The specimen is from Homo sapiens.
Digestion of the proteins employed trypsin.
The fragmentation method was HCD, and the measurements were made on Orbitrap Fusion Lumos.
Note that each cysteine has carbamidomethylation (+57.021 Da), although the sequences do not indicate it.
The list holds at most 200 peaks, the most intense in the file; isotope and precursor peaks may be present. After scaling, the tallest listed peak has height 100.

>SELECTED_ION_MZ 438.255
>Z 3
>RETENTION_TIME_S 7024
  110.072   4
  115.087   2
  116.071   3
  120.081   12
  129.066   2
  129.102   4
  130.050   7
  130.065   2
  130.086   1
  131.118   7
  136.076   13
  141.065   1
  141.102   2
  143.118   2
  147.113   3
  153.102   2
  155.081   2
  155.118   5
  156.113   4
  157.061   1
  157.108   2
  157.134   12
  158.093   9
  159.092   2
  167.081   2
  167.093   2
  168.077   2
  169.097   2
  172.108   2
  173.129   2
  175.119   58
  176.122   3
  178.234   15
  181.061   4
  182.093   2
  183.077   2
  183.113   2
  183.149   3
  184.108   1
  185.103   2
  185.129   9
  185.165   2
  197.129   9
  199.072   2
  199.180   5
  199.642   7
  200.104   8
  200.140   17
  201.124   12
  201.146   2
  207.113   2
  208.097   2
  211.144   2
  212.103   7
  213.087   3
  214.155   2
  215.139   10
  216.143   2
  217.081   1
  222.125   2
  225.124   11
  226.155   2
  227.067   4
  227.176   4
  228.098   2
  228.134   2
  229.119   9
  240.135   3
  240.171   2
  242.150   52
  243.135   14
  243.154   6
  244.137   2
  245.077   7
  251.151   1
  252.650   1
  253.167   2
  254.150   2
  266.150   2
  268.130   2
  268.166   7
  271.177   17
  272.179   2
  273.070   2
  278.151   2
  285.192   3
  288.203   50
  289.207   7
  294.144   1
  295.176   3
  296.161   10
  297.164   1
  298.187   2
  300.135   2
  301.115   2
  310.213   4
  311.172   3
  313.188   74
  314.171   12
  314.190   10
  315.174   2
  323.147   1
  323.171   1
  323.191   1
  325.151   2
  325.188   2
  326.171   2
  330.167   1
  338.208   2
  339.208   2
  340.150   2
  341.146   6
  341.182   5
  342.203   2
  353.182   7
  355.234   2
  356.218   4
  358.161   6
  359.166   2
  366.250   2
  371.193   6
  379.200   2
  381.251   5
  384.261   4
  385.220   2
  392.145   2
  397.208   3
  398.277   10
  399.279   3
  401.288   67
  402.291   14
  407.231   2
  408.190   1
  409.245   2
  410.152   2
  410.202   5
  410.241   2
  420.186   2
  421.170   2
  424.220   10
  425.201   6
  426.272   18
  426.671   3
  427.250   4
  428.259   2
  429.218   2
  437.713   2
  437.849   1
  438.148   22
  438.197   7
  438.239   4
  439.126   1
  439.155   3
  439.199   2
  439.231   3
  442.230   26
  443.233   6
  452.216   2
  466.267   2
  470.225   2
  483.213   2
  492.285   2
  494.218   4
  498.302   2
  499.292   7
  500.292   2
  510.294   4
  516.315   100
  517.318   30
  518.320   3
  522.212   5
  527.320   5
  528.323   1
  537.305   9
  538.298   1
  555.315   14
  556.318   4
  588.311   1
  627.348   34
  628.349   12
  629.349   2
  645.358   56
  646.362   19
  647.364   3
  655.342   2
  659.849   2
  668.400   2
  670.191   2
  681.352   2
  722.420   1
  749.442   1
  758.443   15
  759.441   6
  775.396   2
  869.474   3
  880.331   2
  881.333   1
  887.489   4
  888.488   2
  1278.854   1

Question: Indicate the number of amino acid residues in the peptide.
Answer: Residue count: 11.

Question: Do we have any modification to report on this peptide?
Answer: No, there is none to report.

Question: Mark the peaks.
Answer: y1-18 157.108, int. AI-28 157.134, y1-17 158.093, int. QA-28 172.108, y1 175.119, y1 M+1 176.122, int. AI 185.129, int. LL-28 199.180, int. QA 200.104, int. DL-28 201.124, y3^2 201.146, a2 214.155, int. IE-28 215.139, int. IE-28 M+1 216.143, int. ED-28 217.081, b2-17 225.124, int. ED-18 227.067, int. LL 227.176, int. DL 229.119, b2 242.150, int. IE 243.135, b2 M+1 243.154, int. IE M+1 244.137, int. ED 245.077, y2-17 271.177, y2-17 M+1 272.179, a3 285.192, y2 288.203, y2 M+1 289.207, b3-18 295.176, b3-17 296.161, b3-17 M+1 297.164, b3 313.188, int. AIE 314.171, b3 M+1 314.190, int. AIE M+1 315.174, int. IEL-18 338.208, int. LED-18 340.150, int. DLL 342.203, int. IEL 356.218, int. LED 358.161, int. LED M+1 359.166, y3-17 384.261, a4 398.277, a4 M+1 399.279, y3 401.288, y3 M+1 402.291, b4-17 409.245, b4 426.272, int. QAIE 442.230, int. QAIE M+1 443.233, y4-18 498.302, y4-17 499.292, y4-17 M+1 500.292, y4 516.315, y4 M+1 517.318, y4 M+2 518.320, a5 527.320, a5 M+1 528.323, b5-18 537.305, b5 555.315, b5 M+1 556.318, y5-18 627.348, y5-18 M+1 628.349, y5-18 M+2 629.349, y5 645.358, y5 M+1 646.362, y5 M+2 647.364, b6 668.400, y6 758.443, y6 M+1 759.441, y7-18 869.474, y7 887.489, y7 M+1 888.488

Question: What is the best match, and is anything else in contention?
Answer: IQAIELEDLLR, confident